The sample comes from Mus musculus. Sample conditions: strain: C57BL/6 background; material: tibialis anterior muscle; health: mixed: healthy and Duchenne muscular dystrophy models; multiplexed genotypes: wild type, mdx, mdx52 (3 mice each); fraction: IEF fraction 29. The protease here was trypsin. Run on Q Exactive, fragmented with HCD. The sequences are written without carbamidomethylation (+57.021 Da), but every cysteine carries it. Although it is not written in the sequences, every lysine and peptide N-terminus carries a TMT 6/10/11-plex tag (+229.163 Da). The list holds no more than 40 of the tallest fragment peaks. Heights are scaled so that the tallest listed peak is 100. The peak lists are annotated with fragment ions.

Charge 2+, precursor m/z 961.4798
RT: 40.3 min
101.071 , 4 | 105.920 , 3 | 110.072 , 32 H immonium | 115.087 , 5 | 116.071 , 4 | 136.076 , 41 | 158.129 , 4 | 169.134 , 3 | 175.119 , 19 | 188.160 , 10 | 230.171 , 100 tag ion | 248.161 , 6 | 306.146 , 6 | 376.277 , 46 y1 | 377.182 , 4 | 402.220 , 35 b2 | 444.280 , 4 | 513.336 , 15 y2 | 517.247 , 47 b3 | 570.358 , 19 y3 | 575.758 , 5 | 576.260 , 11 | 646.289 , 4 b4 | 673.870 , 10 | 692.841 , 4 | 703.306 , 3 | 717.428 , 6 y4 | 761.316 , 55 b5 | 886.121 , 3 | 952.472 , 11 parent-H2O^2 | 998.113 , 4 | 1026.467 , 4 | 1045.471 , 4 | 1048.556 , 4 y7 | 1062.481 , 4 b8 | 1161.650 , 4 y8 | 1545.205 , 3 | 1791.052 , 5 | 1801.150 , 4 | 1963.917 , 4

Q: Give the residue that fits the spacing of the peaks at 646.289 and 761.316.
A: Spacing 115.027 -> aspartate (D), residue mass 115.027.

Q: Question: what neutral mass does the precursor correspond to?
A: That works out to 1920.945 Da: (m/z − 1.00728) × 2.

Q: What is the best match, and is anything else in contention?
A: GDDEDISTE[+14.0157]FGHK (good, 90%)

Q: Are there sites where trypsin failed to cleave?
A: No, none.

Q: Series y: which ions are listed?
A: y1, y2, y3, y4, y7 and y8.

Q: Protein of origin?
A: Histidine-rich calcium-binding protein (Hrc, Q9WVE4), residues 468 to 480.

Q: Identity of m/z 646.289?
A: The ion b4 accounts for m/z 646.289: the first 4 residues (GDDE), charge 1+.